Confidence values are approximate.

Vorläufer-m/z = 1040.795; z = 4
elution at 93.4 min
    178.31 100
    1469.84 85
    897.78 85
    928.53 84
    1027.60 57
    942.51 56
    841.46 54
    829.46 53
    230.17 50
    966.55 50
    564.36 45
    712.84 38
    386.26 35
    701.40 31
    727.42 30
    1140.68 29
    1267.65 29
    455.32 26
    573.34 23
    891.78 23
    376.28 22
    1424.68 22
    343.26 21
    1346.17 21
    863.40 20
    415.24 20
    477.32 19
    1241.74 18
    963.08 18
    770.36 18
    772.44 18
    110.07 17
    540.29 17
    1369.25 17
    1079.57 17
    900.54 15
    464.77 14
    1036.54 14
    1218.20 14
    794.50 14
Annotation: y1 +K[+229.1629] at 376.28, y2 +T at 477.32, y3 +S at 564.36, y4 +Y at 727.42, y5 +N at 841.46, y6 +T at 942.51, y7 +H at 1079.57, y7++ at 540.29, y11 at 1424.68, y11++ at 712.84, y12++ +N[+0.9840] at 770.36, y13++ +W at 863.40, y20++ at 1346.17, y20+++ at 897.78, b1 +[+229.1629]-I at 343.26, b3 +TE at 573.34, b4 +Q at 701.40, b5 +A at 772.44, b6 +G at 829.46, b7 +V at 928.53, b8 +V at 1027.60, b9 +L at 1140.68, b10 +T at 1241.74, b12 +LD at 1469.84, b19++ at 1218.20, a7 at 900.54, prec-NH3++++ at 1036.54, int(PK[+229.1629]) at 455.32, int(PK[+229.1629]PIE) at 794.50, imm. H at 110.07, intact tag at 230.17
Sequences that fit:
- [+229.1629]-ITEQAGVVLTLDPK[+229.1629]PIEGDWN[+0.9840]GAGC[+57.0215]HTNYSTK[+229.1629]	99%
Mods: a TMT 6/10/11-plex tag on the N-terminus, a TMT 6/10/11-plex tag on K14, deamidation on N21, carbamidomethylation on C25 and a TMT 6/10/11-plex tag on K32
Theoretical neutral mass: 4159.1504 Da
Cleavages seen: 20 of 31

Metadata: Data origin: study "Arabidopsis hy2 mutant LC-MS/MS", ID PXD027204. The sample was taken from Arabidopsis thaliana. Proteins were subjected to digestion with trypsin. Measured on Orbitrap Fusion Lumos (HCD).